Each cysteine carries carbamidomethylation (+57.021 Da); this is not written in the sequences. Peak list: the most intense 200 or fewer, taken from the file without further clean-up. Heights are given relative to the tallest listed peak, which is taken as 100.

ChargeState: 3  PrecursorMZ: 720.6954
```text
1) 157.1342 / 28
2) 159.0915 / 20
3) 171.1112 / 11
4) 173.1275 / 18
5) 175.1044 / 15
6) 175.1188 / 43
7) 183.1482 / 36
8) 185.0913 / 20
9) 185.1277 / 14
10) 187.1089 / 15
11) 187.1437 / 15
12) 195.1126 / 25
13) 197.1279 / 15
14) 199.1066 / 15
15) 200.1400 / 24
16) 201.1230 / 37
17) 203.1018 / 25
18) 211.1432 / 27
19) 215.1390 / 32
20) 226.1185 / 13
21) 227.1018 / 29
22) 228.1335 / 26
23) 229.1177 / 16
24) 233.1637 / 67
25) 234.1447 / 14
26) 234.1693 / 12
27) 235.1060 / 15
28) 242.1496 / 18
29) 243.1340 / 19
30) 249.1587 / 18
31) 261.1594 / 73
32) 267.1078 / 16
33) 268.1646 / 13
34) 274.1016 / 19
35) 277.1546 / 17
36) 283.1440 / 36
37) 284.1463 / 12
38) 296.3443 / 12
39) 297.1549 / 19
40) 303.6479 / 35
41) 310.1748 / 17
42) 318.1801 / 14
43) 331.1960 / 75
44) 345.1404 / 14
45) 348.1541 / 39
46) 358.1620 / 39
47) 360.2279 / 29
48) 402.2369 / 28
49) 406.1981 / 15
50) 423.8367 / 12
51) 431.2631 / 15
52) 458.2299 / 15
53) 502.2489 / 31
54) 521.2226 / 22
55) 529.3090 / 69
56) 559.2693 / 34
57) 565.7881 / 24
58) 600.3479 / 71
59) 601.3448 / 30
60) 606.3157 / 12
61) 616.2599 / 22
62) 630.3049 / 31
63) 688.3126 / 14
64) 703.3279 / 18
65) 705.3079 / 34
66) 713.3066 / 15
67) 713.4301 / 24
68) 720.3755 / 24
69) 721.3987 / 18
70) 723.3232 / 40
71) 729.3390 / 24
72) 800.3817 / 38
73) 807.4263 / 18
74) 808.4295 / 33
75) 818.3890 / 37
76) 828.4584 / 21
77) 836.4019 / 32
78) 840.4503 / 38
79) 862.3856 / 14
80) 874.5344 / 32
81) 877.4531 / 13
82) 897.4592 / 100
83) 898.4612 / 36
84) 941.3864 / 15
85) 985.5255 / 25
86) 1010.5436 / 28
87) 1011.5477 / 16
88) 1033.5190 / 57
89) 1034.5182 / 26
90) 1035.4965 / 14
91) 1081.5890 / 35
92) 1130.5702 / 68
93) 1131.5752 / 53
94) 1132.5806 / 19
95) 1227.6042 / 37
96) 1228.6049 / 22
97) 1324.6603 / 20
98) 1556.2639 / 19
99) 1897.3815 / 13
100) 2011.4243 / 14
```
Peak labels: y2 +SK at 234.1447; y3 +P at 331.1960; y4 +A at 402.2369; y7 +YEL at 807.4263; y9 +PE at 1033.5190; y10 +P at 1130.5702; y10++ at 565.7881; y12 +PP at 1324.6603; b2 +TT at 203.1018; b6 at 723.3232; b7 +L at 836.4019; y5-H2O++ at 249.1587; b2-H2O at 185.0913; b3-H2O at 348.1541; b6-H2O at 705.3079; b7-H2O at 818.3890; a2 at 175.1044; internal LED at 358.1620; internal YLE at 406.1981; internal YLED at 521.2226; internal PPEYE at 616.2599; internal PEYELA at 703.3279; internal PPEYEL at 729.3390; y9 isotope at 1034.5182; y10 isotope at 1131.5752; y10 2nd isotope at 1132.5806
Best match: TTYLEDLPPPPEYELAPSK (high)
PTMs: none | Theoretical neutral mass: 2159.0674 Da | Error: -1.4 ppm | Bonds covered: 9 of 18 | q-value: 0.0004 | Protein match: G-rich sequence factor 1 (GRSF1, Q12849) | Species: Homo sapiens | Residues whose order the peaks leave open: Y3-D6, P11-E12, Y13-L15, S18-K19

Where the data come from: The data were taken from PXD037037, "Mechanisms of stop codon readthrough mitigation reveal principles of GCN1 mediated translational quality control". Species in the dataset: Caenorhabditis elegans and Homo sapiens. The protease used was trypsin. Mass spectrometer: Q Exactive HF. Fragmentation method: HCD.